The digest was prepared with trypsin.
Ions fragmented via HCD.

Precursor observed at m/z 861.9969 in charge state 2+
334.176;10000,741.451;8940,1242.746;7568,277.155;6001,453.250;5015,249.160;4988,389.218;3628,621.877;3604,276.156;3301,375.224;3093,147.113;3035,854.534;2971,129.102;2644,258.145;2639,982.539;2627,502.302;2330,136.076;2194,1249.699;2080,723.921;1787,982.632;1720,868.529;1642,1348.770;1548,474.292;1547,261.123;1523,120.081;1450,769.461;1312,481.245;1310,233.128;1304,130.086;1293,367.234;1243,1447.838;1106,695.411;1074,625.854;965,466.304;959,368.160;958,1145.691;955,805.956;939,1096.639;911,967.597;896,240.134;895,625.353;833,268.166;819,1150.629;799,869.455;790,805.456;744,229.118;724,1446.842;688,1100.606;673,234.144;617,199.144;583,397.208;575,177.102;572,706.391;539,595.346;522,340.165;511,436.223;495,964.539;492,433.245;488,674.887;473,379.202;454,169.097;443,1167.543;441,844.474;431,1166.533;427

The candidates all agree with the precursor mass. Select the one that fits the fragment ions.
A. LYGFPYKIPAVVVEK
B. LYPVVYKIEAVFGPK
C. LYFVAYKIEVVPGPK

LYGFPYKIPAVVVEK, choice A. Ion matches (b and y): 25 for A, 6 for B and 5 for C.

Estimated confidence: 0.99
Annotation:
Imm-F: 120.081
y1-H2O: 129.102
y1-NH3: 130.086
Imm-Y: 136.076
y1: 147.113
int PA: 169.097
int VV: 199.144
int VE: 229.118
int PY-CO: 233.128
a2: 249.160
y2-H2O: 258.145
int PY: 261.123
int PAV: 268.166
y2: 276.156
b2: 277.155
b3: 334.176
int PAVV: 367.234
int YGF: 368.160
y3: 375.224
int PYK: 389.218
a4: 453.250
int PAVVV: 466.304
y4: 474.292
b4: 481.245
int PYKI: 502.302
int PAVVVE: 595.346
y11(2+): 621.877
b11(2+): 625.353
b11(2+)+i: 625.854
b12(2+): 674.887
y12(2+): 695.411
y13(2+): 723.921
y7: 741.451
y14(2+): 805.456
y14(2+)+i: 805.956
y8: 854.534
b7: 869.455
b8: 982.539
y9: 982.632
y10: 1145.691
b10: 1150.629
y11: 1242.746
b11: 1249.699
b12: 1348.770
y13: 1446.842
b13: 1447.838